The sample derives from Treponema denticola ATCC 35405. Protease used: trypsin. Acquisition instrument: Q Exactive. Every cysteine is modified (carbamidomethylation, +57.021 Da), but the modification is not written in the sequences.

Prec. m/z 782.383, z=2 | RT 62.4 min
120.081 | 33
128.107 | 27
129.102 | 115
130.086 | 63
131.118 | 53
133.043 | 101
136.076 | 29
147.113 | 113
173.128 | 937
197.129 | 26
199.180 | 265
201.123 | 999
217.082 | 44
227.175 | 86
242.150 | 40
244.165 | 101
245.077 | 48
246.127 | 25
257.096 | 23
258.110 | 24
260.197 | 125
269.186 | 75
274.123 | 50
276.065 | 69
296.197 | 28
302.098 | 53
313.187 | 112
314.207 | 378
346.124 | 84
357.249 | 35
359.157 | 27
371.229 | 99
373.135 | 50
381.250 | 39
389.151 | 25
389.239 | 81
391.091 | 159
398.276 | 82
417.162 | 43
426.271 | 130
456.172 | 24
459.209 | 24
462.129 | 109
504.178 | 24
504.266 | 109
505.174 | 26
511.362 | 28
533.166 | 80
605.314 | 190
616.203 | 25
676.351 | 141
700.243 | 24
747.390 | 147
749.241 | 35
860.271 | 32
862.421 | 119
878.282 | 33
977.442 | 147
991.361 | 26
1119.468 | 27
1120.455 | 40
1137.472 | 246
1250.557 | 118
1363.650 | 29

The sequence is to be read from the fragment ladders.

Since the precursor at m/z 782.383 has charge 2+, its neutral mass is 1562.751 Da.

Reading the y ions from the C-terminus, with water plus a proton (19.018) as the start:
y1 147.113: +128.095 = K
y2 260.197: +113.084 = L/I
y3 389.239: +129.042 = E
y4 504.266: +115.027 = D
y5 605.314: +101.048 = T
y6 676.351: +71.037 = A
y7 747.390: +71.039 = A
y8 862.421: +115.031 = D
y9 977.442: +115.021 = D
y10 1137.472: +160.030 = C(+57.02)
y11 1250.557: +113.085 = L/I
y12 1363.650: +113.093 = L/I
The last y ion falls 200.11 short of MH+, which corresponds to tentatively L/I + S, or T + V, order unknown

The b series goes from the N-terminus, and its starting value is a proton (1.007):
b2 201.123: +200.116 = tentatively L/I + S, or T + V, order unknown
b3 314.207: +113.084 = L/I

What the steps support is [200.116 Da]LLCDDAATDELK; they leave the rest open. I and L are not distinguished.

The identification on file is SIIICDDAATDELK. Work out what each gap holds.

SI weighs 200.116, for the gap of 200.116.
Calculated mass 1562.750 Da; observed 1562.751 Da.

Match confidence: confident
Assigned peaks: 129.102 y1-H2O, 130.086 y1-NH3, 133.043 Imm-C(cam), 147.113 y1, 173.128 a2, 199.180 internal II-CO, 201.123 b2, 217.082 internal TD, 227.175 internal II, 245.077 internal DE, 246.127 internal IC-CO, 258.110 internal DAA, 260.197 y2, 274.123 internal IC, 276.065 internal CD, 296.197 b3-H2O, 302.098 internal DDA, 314.207 b3, 346.124 internal TDE, 359.157 internal DAAT, 371.229 y3-H2O, 373.135 internal DDAA, 389.151 internal ICD, 389.239 y3, 391.091 internal CDD, 417.162 internal ATDE, 459.209 internal TDEL, 462.129 internal CDDA, 504.178 internal ICDD, 504.266 y4, 605.314 y5, 676.351 y6, 747.390 y7, 862.421 y8, 977.442 y9, 1119.468 y10-H2O, 1120.455 y10-NH3, 1137.472 y10, 1250.557 y11, 1363.650 y12